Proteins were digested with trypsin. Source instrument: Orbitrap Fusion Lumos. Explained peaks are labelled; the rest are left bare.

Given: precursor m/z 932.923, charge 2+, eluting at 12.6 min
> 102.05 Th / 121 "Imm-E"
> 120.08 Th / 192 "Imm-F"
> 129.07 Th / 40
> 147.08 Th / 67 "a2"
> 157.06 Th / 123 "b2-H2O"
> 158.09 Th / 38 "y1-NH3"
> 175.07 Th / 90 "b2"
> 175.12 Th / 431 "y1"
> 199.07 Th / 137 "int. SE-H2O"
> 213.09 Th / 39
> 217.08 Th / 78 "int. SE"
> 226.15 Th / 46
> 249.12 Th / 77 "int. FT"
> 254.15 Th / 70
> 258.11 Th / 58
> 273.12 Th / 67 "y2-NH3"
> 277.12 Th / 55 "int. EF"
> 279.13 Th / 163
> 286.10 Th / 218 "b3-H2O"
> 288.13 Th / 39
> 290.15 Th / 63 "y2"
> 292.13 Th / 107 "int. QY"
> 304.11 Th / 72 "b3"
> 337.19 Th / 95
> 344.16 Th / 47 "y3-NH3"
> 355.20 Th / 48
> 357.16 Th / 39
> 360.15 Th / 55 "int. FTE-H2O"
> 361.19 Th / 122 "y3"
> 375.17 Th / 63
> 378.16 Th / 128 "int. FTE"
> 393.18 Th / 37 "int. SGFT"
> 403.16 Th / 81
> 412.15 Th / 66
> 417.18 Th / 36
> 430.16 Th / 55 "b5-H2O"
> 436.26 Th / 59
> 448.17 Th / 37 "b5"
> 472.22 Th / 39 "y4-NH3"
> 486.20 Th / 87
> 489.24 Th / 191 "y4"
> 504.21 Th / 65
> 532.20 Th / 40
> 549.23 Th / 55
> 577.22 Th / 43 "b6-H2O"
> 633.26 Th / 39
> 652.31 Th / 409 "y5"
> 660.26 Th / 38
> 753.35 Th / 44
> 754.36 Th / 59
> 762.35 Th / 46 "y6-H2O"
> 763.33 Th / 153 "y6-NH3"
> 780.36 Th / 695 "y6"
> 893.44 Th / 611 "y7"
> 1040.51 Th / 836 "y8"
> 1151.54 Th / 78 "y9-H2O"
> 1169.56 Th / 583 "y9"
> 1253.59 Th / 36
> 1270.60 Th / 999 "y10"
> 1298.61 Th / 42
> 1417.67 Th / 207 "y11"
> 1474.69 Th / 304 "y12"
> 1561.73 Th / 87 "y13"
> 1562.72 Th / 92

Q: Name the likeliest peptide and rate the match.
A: SSESGFTEFIQYQADR
Confidence: 99%

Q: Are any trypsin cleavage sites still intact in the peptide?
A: The peptide contains none.

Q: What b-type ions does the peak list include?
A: b2, b3 and b5.

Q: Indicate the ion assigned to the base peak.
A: m/z 1270.60 is assigned as y10, that is, the last 10 residues (TEFIQYQADR), charge 1+.

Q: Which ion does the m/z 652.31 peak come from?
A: The peak at m/z 652.31 is y5: the last 5 residues (YQADR), charge 1+.